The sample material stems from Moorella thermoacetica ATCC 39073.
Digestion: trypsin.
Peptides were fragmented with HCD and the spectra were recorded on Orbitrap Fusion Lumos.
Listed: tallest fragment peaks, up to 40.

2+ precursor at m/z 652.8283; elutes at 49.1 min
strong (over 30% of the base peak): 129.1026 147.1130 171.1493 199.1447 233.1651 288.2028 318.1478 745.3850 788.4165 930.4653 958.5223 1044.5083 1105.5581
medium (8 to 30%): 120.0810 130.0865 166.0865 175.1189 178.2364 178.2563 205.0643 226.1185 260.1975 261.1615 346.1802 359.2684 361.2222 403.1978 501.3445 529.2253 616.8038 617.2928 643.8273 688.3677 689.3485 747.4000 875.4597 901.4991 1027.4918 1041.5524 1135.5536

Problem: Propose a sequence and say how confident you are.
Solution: LFNGQGGEVDIR (90%)

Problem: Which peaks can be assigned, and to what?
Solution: 745.3850 [y7] | 288.2028 [y2] | 1044.5083 [y10] | 233.1651 [a2] | 930.4653 [y9] | 120.0810 [Imm-F] | 175.1189 [y1] | 1027.4918 [y10-NH3] | 688.3677 [y6] | 261.1615 [b2] | 643.8273 [p-H2O 2+]
Likely interfering peptide: VVM(+15.99)GIGDDAAVLK (2+, m/z 652.35): 147.1130 [y1] | 199.1447 [b2] | 260.1975 [y2] | 346.1802 [b3] | 359.2684 [y3] | 788.4165 [y8] | 901.4991 [y9] | 958.5223 [y10] | 1105.5581 [y11]